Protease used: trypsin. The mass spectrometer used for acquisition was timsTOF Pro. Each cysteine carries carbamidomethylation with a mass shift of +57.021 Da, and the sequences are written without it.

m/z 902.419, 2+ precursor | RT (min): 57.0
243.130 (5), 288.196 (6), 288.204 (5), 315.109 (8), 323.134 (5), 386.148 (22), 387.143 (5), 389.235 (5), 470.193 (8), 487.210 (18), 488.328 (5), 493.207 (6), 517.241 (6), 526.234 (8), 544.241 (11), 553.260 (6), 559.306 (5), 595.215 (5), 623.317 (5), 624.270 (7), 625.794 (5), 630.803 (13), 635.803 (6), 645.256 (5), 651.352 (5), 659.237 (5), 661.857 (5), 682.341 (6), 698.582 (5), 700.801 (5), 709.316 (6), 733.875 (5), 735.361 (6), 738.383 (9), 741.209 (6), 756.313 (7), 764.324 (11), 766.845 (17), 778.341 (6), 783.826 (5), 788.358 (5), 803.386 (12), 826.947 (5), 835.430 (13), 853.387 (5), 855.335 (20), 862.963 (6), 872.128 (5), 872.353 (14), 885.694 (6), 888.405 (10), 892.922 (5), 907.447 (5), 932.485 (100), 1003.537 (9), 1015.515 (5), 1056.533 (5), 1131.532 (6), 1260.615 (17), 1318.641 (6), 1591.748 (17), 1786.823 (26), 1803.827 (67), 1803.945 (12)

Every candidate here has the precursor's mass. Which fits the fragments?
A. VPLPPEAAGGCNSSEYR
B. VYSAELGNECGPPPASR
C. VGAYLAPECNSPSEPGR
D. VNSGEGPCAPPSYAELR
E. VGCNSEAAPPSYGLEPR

It is D, VNSGEGPCAPPSYAELR.

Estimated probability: 99%
Ions assigned:
* 288.204 = y2
* 470.193 = b5-NH3
* 487.210 = b5
* 526.234 = b6-H2O
* 544.241 = b6
* 624.270 = b7-NH3
* 630.803 = y11++
* 651.352 = y5
* 738.383 = y6
* 835.430 = y7
* 855.335 = b9-NH3
* 872.353 = b9
* 932.485 = y8
* 1003.537 = y9
* 1260.615 = y11